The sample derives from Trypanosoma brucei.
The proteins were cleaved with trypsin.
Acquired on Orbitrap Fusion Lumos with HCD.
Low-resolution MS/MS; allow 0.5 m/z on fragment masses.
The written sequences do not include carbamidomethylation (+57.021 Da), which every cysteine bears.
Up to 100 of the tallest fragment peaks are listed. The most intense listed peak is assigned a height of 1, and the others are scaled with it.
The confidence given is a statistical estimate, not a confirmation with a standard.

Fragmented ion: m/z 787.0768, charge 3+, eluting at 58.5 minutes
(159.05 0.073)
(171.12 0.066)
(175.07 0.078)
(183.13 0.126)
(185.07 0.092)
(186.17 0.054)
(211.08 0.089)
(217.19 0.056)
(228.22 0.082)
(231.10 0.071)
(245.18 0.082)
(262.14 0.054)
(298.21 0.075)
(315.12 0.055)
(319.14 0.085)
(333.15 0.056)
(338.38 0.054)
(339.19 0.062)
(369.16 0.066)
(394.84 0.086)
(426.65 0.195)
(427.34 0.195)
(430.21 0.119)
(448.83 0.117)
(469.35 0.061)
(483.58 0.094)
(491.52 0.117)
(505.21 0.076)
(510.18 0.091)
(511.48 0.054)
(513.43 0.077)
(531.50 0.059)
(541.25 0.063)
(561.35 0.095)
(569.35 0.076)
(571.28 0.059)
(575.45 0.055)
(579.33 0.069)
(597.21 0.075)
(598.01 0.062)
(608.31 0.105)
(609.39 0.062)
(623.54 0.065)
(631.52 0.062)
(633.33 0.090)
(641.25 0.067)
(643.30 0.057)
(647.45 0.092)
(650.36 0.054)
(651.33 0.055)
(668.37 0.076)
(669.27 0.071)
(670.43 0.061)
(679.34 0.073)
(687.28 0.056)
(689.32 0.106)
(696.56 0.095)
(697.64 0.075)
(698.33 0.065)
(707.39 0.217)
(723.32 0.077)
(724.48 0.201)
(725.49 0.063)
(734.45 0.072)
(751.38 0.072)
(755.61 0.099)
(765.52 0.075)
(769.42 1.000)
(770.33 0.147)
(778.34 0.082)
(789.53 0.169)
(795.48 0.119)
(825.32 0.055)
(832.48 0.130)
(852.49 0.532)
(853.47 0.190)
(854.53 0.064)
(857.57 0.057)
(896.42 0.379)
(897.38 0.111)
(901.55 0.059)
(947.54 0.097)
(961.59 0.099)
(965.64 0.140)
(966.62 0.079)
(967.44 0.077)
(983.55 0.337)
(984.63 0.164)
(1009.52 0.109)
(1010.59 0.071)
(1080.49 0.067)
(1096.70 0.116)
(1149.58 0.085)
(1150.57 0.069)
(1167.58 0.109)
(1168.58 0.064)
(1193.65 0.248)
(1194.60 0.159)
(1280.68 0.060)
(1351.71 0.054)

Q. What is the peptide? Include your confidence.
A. {"EEPLKAPVTPFGQLPM[+15.9949]FGQTR": 0.99}

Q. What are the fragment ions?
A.
175.07: y1
608.31: y5
755.61: y6
852.49: y7
469.35: b4
668.37: b6
765.52: b7
650.36: b6-H2O
483.58: b9(2+) or y8(2+)
947.54: y8-H2O or b9-H2O
965.64: y8 or b9
853.47: y7 iso1

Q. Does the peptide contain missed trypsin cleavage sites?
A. The chain stayed uncut after K5, which makes 1.

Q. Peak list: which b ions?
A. b4, b6 and b7.

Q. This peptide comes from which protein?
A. RNA editing complex protein MP63 (Tb10.6k15.2310, Q38AE3), residues 272 to 292.